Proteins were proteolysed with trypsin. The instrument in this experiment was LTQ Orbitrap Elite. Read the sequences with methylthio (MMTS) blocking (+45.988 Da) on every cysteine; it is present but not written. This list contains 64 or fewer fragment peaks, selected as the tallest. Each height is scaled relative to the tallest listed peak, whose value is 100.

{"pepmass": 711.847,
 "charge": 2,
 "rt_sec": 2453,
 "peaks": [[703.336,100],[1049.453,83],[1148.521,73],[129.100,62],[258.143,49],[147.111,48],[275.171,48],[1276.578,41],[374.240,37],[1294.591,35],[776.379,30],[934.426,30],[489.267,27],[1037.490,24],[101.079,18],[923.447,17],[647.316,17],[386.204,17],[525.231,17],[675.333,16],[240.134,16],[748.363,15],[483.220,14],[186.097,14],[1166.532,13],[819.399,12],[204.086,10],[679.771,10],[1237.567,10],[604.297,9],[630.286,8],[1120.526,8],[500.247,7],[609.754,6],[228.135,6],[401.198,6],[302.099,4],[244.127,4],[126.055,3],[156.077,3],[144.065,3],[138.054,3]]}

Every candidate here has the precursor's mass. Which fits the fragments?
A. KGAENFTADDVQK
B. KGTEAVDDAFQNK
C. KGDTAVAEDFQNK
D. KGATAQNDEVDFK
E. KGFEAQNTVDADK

(A)

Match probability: 99%
Peak identities:
  147.111 y1
  228.135 internal VQ
  240.134 b3-NH3
  258.143 y2-NH3
  275.171 y2
  302.099 internal ADD
  374.240 y3
  386.204 b4
  401.198 b8-H2O^2
  483.220 b5-NH3
  489.267 y4
  500.247 b5
  525.231 b10^2
  604.297 y5
  630.286 b6-NH3
  647.316 b6
  675.333 y6
  703.336 precursor-NH3^2
  748.363 b7
  776.379 y7
  819.399 b8
  923.447 y8
  934.426 b9
  1037.490 y9
  1049.453 b10
  1120.526 a11
  1148.521 b11
  1166.532 y10
  1237.567 y11
  1276.578 b12
  1294.591 y12